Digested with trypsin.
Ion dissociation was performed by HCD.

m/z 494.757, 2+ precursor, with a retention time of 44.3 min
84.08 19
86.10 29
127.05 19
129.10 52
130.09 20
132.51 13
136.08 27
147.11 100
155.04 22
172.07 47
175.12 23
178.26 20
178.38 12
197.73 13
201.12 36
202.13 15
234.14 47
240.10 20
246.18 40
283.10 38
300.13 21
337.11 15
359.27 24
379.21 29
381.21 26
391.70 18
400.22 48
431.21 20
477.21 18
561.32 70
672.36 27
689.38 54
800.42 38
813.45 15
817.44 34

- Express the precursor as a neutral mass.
  Applying (m/z − 1.00728) × 2 yields 987.499 Da.

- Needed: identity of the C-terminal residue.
  K, lysine.

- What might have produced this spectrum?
  GNQQSDIVK
Confidence: 99%
Next best: none

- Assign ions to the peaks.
    147.11 y1
  561.32 y5
  689.38 y6
  129.10 y1-H2O
  400.22 y7-H2O 2+
  172.07 b2
  246.18 y2
  283.10 b3-NH3
  800.42 y7-NH3
  817.44 y7
  86.10 immonium L/I
  672.36 y6-NH3
  359.27 y3
  155.04 b2-NH3
  300.13 b3
  130.09 y1-NH3
  84.08 immonium K-NH3

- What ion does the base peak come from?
  What appears at m/z 147.11 is y1, namely the last residue (K), charge 1+.

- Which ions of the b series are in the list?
  b2 and b3.

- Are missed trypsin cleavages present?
  None were missed.

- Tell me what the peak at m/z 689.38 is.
  The peak at m/z 689.38 is assigned to y6, which represents the last 6 residues (QSDIVK), charge 1+.